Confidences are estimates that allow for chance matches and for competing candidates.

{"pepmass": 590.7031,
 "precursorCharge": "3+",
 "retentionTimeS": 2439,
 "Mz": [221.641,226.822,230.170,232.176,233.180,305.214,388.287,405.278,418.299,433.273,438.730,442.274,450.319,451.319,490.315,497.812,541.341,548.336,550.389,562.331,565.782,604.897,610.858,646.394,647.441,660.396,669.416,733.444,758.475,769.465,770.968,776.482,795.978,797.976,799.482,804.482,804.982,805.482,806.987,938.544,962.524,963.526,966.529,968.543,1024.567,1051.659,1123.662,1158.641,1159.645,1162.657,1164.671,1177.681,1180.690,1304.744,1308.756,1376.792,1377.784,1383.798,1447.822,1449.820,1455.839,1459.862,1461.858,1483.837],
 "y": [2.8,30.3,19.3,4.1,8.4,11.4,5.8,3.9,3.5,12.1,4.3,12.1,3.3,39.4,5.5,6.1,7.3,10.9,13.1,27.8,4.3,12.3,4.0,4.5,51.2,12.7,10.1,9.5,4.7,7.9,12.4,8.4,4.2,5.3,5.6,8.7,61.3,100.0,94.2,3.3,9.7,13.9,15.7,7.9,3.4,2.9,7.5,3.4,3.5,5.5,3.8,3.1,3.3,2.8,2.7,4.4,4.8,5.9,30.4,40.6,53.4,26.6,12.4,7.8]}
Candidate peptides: {"[TMTpro]-QEK[TMTpro]EPVK[TMTpro]": 0.99}
Elemental formula: C61[13C]21H139N13[15N]6O22; Matched intensity: 24%; Cleavages seen: 6 of 6; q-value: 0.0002; Source protein: RNA polymerase sigma factor SigA (rpoD, Q6MR57); Measured neutral mass: 1769.087 Da; Stretches of unproven order: none
Marked peaks: 305.21 (cleaved tag) | 405.28 (a1+) | 433.27 (b1+) | 451.32 (y1+) | 497.81 (b3++) | 550.39 (y2+) | 562.33 (b4++) | 604.90 (y5++) | 610.86 (b5++) | 647.44 (y3+) | 660.40 (b6++) | 669.42 (y6++) | 758.48 (y4-H2O+) | 776.48 (y4+) | 1123.66 (b4+)

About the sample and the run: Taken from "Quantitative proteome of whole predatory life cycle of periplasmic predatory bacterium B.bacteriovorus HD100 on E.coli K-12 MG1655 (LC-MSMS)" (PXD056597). Source organism: Bdellovibrio bacteriovorus HD100. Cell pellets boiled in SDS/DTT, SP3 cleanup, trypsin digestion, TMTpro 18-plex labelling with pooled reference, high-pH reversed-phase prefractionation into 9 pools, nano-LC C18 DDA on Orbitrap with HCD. The sample was digested using trypsin. The measurements were made on Orbitrap Fusion Lumos.